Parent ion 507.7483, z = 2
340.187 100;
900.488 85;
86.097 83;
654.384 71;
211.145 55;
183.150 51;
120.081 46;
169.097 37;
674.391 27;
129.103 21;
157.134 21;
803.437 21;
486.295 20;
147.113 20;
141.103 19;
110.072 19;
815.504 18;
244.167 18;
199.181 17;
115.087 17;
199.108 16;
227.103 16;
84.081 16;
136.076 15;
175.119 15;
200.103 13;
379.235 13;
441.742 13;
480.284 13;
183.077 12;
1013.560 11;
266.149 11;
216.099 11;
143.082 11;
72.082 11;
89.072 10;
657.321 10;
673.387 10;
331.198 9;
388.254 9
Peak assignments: 147.113 y1 +K, 657.321 y5, 143.082 b2 +AA, 129.103 y1-H2O, 115.087 a2, 84.081 imm K-NH3, 120.081 imm F
Match: AASQSFFEK 0.90
Molecular formula: C46H67N11O15
Calculated monoisotopic mass: 1013.4818 Da
Precursor mass error: +0.2 ppm
Backbone bonds with an ion: 3 of 8
Observed mass: 1013.482 Da

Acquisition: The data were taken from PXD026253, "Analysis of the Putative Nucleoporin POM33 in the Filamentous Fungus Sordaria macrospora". Species of origin: Sordaria macrospora. Conditions of this sample: material: mycelium; medium: biomalt maize medium (BMM), liquid; time: 3 days growth; extract: anti-TagRFP-T pulldown, in-gel tryptic digest. The proteins were cleaved with trypsin. Instrument for these spectra: Q Exactive HF. Note that fragments of known charge are reported as if singly charged.